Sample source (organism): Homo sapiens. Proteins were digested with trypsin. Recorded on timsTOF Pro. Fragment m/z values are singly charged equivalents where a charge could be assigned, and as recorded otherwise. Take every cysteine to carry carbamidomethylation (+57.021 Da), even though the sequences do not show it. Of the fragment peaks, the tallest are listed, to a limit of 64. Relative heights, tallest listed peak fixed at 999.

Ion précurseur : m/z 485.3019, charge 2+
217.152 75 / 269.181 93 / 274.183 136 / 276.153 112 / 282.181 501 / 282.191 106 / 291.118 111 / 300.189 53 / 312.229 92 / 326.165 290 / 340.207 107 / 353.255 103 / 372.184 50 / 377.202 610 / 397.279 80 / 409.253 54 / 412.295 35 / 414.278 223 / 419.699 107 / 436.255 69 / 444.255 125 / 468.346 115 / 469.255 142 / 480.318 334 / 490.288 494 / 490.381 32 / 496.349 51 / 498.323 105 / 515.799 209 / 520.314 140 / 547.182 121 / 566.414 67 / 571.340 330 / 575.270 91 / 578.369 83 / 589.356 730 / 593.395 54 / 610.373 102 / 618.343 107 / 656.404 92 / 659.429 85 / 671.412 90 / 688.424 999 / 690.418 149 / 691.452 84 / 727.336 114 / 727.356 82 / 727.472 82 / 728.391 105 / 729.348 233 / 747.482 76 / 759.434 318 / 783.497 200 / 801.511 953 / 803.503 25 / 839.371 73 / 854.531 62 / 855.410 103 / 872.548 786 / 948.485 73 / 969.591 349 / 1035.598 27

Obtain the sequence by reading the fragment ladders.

The precursor ion (m/z 485.3019, charge 2+) has a neutral mass of 968.589 Da.

y fragments, read from the C-terminus, starting with one water and one proton (19.018):
y2 276.153: +257.135 = a gap (could be A + W, or E + K, or R + T, in either order)
y3 377.202: +101.049 = T
y4 490.288: +113.086 = L/I
y5 589.356: +99.068 = V
y6 688.424: +99.068 = V
y7 801.511: +113.087 = L/I
y8 872.548: +71.037 = A
How far from the last y ion to MH+? 97.05 = P

In the b series, reading runs from the N-terminus and begins at a proton (1.007):
b? 282.181: +281.174 = an unread stretch
b? 480.318: +198.137 = maybe V + V
b? 593.395: +113.077 = L/I
Gap from the last b ion to MH+ - H2O: 358.19 = an unread stretch

So far the sequence reads PALVVLT[257.135 Da], with masses in place of the unread parts. L is written for L/I.

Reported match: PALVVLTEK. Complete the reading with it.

EK weighs 257.138, for the gap of 257.135.
Peptide mass: 968.591 Da (calculated).

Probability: 0.99
Assigned peaks: y2 at 276.15, b3 at 282.18, int. LVV at 312.23, y3 at 377.20, b5 at 480.32, y4 at 490.29, y5-H2O at 571.34, y5 at 589.36, b6 at 593.40, y6 at 688.42, y7-H2O at 783.50, y7 at 801.51, y8-H2O at 854.53, y8 at 872.55